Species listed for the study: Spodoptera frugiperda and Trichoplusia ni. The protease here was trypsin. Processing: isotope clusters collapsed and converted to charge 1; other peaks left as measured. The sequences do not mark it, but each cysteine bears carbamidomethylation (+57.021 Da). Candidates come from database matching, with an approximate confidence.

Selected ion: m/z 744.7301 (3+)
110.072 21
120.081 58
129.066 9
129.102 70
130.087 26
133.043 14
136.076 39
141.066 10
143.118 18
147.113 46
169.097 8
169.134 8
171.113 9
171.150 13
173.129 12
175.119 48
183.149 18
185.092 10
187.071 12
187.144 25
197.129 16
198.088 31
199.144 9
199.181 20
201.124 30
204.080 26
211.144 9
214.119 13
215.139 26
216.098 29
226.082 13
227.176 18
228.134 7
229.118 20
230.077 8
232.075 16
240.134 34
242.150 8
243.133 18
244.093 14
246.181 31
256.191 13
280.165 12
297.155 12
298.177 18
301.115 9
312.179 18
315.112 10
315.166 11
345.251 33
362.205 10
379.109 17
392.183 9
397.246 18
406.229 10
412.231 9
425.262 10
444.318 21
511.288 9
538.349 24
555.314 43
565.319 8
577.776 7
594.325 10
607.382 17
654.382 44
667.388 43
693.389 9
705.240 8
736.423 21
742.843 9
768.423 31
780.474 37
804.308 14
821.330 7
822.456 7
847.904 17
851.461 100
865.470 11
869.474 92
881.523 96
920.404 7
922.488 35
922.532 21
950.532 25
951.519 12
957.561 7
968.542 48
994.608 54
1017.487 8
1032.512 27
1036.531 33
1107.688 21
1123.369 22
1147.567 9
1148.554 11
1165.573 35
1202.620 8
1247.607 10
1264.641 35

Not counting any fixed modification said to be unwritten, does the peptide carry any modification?
No, there is none to report.

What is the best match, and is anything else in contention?
KEPSIVNTVVENGEEYVVVK
Match confidence: very high, 99%
Alternatives: none

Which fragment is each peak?
851.46 (b(8)-H2O+), 869.47 (b(8)+), 129.10 (y(1)-H2O+), 968.54 (b(9)+), 147.11 (y(1)+), 654.38 (b(6)+), 555.31 (b(5)+), 136.08 (Imm-Y), 1165.57 (y(10)+), 922.49 (y(8)+), 1264.64 (y(11)+), 240.13 (b(2)-H2O+), 1036.53 (y(9)+), 345.25 (y(3)+), 768.42 (b(7)+), 246.18 (y(2)+), 130.09 (y(1)-NH3+), 950.53 (b(9)-H2O+), 444.32 (y(4)+), 736.42 (y(6)+), 298.18 (internal-PSI), 397.25 (internal-PSIV), 607.38 (y(5)+), 173.13 (y(3)++), 297.16 (internal-VNT-H2O), 280.17 (internal-PSI-H2O), 951.52 (b(9)-NH3+), 315.17 (internal-VNT), 865.47 (y(7)+), 1148.55 (y(10)-NH3+), 1247.61 (y(11)-NH3+), 362.21 (internal-YVV), 392.18 (internal-EYV), 1147.57 (y(10)-H2O+), 301.12 (internal-ENG), 511.29 (internal-PSIVN), 169.10 (b(3)-H2O++)

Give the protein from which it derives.
Telomere-associated protein RIF1 (LOC118266703, A0A9R0D0H2, Spodoptera frugiperda), residues 897 to 916; it is shared, with other genes numbering 1.